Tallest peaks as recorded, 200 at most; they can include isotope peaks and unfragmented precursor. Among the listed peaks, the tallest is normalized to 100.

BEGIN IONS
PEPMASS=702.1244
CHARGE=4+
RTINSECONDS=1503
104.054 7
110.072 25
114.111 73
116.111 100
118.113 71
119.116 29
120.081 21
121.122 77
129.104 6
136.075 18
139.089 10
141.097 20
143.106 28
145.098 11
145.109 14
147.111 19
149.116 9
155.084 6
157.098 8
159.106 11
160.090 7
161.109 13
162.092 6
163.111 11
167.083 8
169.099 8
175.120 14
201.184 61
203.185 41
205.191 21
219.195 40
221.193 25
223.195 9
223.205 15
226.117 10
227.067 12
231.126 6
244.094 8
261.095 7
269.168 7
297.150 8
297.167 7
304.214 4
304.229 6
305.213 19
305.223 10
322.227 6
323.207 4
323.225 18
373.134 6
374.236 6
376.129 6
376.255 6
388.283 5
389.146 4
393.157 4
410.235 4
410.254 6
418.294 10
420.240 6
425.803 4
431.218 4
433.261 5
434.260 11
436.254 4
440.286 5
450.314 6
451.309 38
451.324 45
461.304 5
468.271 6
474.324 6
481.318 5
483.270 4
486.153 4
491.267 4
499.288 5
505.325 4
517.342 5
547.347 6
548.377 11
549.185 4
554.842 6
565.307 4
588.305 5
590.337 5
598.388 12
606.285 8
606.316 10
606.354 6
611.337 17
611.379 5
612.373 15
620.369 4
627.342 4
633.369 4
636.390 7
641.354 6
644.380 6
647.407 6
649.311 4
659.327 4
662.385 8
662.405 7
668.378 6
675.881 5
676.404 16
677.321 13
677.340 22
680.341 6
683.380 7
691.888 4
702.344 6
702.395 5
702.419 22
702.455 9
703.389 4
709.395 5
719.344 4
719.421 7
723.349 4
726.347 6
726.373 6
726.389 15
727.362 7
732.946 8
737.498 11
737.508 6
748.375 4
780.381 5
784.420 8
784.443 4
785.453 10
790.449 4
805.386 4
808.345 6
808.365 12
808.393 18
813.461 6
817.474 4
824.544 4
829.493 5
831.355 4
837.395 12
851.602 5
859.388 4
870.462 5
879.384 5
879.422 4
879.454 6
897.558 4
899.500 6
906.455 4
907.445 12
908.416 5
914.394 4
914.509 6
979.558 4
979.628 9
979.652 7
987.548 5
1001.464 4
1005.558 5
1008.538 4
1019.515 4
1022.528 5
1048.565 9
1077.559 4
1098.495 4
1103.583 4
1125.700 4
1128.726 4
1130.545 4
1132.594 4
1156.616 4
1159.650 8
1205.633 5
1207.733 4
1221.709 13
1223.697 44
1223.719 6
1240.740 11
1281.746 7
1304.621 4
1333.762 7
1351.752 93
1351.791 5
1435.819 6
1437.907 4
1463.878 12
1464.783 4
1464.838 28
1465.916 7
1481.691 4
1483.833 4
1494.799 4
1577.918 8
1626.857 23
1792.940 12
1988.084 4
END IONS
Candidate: (itraq8)-K(itraq8)LEEDQIIMEDQNC(cam)K(itraq8) (high)
Mods: an iTRAQ 8-plex tag on the N-terminus, an iTRAQ 8-plex tag on K1, carbamidomethylation on C14 and an iTRAQ 8-plex tag on K15
Molecular formula: C98[13C]21H201N30[15N]3O39S2
Mass error: -4.7 ppm
Intensity explained: 27%
Bonds covered: 10 of 14
Taxon: Felis catus
Observed mass: 2804.468 Da
Annotated peaks: 104.054: imm M, 114.111: reporter, 116.111: reporter, 118.113: reporter, 119.116: reporter, 121.122: reporter, 425.803: b(2)^2, 451.324: y(1), 481.318: b(3)-18^2, 554.842: b(4)^2, 611.337: y(2), 719.344: y(9)-17^2, 737.508: b(1), 979.628: b(3), 1223.719: b(5), 1333.762: b(6)-18, 1351.752: b(6), 1464.838: b(7), 1577.918: b(8)

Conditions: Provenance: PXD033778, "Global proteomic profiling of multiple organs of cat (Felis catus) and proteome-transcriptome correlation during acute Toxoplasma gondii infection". The sample was taken from Felis catus. Conditions of this sample: time: 7 days post-infection. Cleaved with trypsin. Instrument used: TripleTOF 5600.